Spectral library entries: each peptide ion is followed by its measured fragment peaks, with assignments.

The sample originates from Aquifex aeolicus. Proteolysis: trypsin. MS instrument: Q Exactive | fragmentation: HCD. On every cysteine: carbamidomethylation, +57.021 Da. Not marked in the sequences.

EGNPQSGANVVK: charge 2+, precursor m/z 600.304
169.06 205 b2-H2O
172.07 49 int GN
175.12 29
184.50 22
185.09 32
187.07 132 b2
198.12 53 int PQ-CO
213.09 36
213.16 23
220.45 24
226.12 292 int PQ
227.10 26
238.08 97
246.18 167 y2
258.15 37
260.20 31
283.10 327 b3-H2O
292.60 26
301.11 170 b3
313.15 67 int PQS
313.18 26 int NVV
342.18 28 int GANV
345.25 31 y3
347.53 24
352.16 38
355.16 49
374.24 28
380.16 44 b4-H2O
381.14 26 b4-NH3
397.18 42 int GNPQ
429.21 39
441.25 102 y9-H2O^2
441.74 192 y9-NH3^2
450.25 999 y9^2
459.29 81 y4
460.24 33
481.74 30
489.75 25
490.25 62
491.19 56
493.62 29
506.46 27
507.28 54 y10^2
509.20 40 b5-NH3
530.33 59 y5
555.25 65 int PQSGAN
582.37 41
587.35 278 y6
595.25 38 b6-H2O
654.32 127
674.38 721 y7
753.39 56
784.43 29 y8-H2O
785.42 151 y8-NH3
802.45 135 y8
823.44 28
864.47 32
882.48 45 y9-NH3
899.50 709 y9
952.50 50
953.48 35
987.52 33
1081.53 72
Assignment confidence: 0.99

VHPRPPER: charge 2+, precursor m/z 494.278
166.06 530
175.12 714 y1
209.14 204 a2
220.11 288
237.13 881 b2
254.16 225 int PR
265.12 82
267.10 87
363.09 79
376.21 834 y6^2
436.23 129 y7-NH3^2
444.74 235 y7^2
452.51 86
485.76 129 p-NH3^2
490.29 98 b4
498.27 297 y4
501.27 123
595.32 113
691.39 119
696.36 119
709.40 219
710.39 93
734.39 999 y6-NH3
751.42 478 y6
785.44 170 a7
786.44 118
813.44 417 b7
831.44 98
930.27 88
Assignment confidence: 0.95